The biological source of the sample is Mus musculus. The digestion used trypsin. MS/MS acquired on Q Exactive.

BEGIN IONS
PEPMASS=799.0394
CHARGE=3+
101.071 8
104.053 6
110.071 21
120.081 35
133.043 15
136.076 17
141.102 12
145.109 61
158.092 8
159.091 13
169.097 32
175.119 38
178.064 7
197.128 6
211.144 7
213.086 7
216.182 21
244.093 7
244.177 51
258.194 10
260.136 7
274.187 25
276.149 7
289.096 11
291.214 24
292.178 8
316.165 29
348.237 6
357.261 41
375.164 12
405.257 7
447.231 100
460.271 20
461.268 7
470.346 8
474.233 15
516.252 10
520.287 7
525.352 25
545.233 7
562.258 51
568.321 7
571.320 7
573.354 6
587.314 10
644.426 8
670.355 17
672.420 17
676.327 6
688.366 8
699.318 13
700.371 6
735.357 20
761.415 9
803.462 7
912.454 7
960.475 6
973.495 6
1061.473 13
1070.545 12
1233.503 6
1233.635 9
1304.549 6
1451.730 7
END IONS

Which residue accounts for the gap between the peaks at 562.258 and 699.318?
The peaks are 137.060 apart, matching histidine (H) with residue mass 137.059.

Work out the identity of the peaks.
immonium Q = 101.071, immonium M = 104.053, immonium H = 110.071, immonium F = 120.081, immonium C(cam) = 133.043, PA-28 internal = 141.102, intact tag = 145.109, y1-17 = 158.092, PA internal = 169.097, y1 = 175.119, IP internal = 211.144, a1 = 216.182, AGD internal = 244.093, b1 = 244.177, C(+57.02)Q internal = 289.096, PAF internal = 316.165, b2 = 357.261, y5 = 447.231, b4 = 525.352, y6-17 = 545.233, y6 = 562.258, a5 = 644.426, b5 = 672.420, y7 = 699.318, b6 = 803.462, y10 = 1061.473, y13 = 1304.549

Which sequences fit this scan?
(+144.10)-VIPAFMC(+57.02)QAGDFTNHN(+0.98)GTGGR
Confidence: 99%
Also possible: none

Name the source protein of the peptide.
Peptidyl-prolyl cis-trans isomerase F, mitochondrial (Ppif, Q99KR7), residues 97 to 117.

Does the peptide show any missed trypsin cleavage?
No missed cleavages.

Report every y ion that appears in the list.
y1, y5, y6, y7, y10 and y13.